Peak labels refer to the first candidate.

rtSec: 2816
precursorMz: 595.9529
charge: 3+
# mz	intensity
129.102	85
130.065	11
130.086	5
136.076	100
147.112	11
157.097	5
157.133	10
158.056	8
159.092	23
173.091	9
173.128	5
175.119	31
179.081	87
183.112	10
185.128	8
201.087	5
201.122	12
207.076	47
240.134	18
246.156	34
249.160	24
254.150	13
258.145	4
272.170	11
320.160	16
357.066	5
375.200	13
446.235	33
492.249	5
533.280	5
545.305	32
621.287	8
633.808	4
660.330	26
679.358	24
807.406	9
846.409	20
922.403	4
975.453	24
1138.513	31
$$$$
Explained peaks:
Y immonium 136.076
int LA-CO 157.133
W immonium 159.092
int AE-CO 173.091
y1 175.119
a1 179.081
int LA 185.128
int AE 201.087
b1 207.076
int EK-H2O 240.134
y2 246.156
int EK 258.145
b2 320.160
y3 375.200
y4 446.235
int AEKY 492.249
y5 545.305
y10++ 633.808
y6 660.330
y7 846.409
y8 975.453
y9 1138.513
First choice: (carb)-YLAEKYEWDVAEAR (99%)
Chemical formula: C81H116N20O26
Theoretical neutral mass: 1784.8370 Da
Protein match: Elongation factor 2 (EEF2, P13639)
Protein positions: 634-647
Precursor neutral mass: 1784.837 Da

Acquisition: Origin (species): Homo sapiens. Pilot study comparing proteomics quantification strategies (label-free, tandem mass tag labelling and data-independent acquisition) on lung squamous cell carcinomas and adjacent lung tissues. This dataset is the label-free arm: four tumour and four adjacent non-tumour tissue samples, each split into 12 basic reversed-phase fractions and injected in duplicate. Conditions of this sample: material: lung tissue; clinical group: lung squamous cell carcinoma tumor; method: label-free LC-MS/MS, Q Exactive, basic reversed-phase fractionation; fraction: bRPLC fraction 11. The proteins had been digested by trypsin. Method used for fragmentation: HCD.